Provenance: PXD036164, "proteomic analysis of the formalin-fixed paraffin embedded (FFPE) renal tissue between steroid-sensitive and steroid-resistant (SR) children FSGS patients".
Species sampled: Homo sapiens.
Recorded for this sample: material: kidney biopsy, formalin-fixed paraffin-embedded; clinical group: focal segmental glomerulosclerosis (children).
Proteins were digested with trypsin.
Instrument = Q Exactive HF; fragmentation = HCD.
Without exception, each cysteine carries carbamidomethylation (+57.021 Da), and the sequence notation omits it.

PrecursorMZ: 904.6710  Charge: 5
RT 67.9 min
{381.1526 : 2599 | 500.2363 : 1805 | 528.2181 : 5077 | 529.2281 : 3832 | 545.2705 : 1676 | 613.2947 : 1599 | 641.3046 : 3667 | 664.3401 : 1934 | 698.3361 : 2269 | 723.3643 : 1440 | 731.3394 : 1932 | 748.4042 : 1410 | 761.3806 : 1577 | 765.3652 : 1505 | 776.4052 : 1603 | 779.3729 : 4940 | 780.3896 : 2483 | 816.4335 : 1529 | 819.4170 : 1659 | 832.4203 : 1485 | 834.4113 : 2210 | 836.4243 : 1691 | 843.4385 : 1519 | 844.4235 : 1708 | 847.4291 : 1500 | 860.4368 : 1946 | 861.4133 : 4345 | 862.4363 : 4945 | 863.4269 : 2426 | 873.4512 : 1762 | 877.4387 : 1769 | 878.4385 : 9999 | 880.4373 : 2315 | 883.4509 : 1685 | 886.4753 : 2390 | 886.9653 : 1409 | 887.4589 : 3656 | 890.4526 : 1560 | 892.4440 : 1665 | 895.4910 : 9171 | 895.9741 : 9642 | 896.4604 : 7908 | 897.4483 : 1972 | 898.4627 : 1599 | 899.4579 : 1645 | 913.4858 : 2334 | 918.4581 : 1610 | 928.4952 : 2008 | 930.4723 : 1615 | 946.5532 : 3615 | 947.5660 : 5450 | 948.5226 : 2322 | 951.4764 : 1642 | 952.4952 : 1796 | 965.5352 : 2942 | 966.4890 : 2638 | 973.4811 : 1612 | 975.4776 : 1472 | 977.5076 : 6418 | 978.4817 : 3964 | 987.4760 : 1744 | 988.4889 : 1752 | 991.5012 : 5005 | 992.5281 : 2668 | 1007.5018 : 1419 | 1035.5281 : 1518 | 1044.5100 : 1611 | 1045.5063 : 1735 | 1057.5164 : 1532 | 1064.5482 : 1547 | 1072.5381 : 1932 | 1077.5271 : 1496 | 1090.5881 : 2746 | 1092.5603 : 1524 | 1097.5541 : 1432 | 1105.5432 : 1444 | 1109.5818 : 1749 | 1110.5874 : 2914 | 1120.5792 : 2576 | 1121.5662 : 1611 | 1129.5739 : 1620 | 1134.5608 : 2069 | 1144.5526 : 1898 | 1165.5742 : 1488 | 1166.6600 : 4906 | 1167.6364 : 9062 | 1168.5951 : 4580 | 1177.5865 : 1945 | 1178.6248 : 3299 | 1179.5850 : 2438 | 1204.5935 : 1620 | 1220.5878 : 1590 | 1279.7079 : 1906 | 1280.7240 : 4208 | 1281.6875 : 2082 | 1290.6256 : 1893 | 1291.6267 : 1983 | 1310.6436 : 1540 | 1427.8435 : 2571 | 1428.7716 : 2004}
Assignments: no ion series assigned
Candidate: none found